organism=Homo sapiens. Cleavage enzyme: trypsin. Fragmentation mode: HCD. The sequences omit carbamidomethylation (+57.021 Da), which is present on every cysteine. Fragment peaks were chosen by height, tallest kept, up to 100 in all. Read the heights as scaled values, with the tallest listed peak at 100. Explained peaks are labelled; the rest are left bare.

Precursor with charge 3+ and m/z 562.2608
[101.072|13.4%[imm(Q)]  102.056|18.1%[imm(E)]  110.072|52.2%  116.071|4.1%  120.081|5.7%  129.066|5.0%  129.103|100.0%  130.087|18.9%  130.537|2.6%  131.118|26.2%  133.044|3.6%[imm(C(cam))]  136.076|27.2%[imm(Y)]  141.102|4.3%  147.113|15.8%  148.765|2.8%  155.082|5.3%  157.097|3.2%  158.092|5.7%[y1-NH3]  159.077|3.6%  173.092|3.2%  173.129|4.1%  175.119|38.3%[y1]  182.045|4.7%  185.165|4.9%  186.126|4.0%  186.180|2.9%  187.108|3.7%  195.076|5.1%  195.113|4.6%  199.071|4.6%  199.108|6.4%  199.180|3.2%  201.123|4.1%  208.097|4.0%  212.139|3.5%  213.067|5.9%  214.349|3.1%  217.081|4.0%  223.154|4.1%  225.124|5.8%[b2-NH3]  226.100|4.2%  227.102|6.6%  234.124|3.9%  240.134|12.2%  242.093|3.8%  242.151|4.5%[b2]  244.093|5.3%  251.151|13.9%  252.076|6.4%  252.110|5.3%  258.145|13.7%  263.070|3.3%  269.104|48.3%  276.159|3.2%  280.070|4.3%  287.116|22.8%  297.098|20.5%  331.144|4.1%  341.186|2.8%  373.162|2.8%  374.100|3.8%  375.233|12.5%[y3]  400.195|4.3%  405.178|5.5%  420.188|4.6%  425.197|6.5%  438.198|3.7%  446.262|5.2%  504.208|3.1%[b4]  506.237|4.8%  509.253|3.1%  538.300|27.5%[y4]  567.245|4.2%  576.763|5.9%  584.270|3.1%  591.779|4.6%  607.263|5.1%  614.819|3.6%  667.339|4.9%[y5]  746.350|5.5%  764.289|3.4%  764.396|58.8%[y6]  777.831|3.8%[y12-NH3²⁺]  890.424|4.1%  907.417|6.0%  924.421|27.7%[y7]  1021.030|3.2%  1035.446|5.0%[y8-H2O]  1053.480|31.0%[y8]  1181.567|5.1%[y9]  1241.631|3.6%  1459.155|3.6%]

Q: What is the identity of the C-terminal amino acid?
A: R = arginine.

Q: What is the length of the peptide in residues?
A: 13 residues in total.

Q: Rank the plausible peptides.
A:
- IQDM[Oxidation]KECPEYTVR: 0.99